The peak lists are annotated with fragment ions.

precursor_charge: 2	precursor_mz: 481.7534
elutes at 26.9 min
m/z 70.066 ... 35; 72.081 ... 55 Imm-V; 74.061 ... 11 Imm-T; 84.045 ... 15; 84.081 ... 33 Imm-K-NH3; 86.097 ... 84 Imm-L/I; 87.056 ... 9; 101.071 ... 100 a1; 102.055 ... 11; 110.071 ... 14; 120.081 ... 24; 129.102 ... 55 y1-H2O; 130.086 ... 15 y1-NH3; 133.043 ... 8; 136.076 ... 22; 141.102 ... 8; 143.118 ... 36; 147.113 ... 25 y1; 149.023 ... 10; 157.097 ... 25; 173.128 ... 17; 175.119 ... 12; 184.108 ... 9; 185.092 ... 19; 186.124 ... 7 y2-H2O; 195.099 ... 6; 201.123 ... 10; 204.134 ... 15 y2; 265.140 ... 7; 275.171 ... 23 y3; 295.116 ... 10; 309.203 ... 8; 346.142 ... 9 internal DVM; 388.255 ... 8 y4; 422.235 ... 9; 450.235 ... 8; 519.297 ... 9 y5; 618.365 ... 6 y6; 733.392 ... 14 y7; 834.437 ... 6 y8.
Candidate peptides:
#1 [Carbamidomethyl]-ATDVMIAGK | probable, 90%
Mods: carbamidomethylation on the N-terminus
Theoretical neutral mass: 961.4903 Da
Precursor mass error: +2.1 ppm
Bond coverage: 8 of 8
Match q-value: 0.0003
Precursor neutral mass: 961.492 Da
Residues the ladder does not order: none

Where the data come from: Sample conditions: material: liver. Digestion enzyme: trypsin. Spectra were acquired by HCD fragmentation.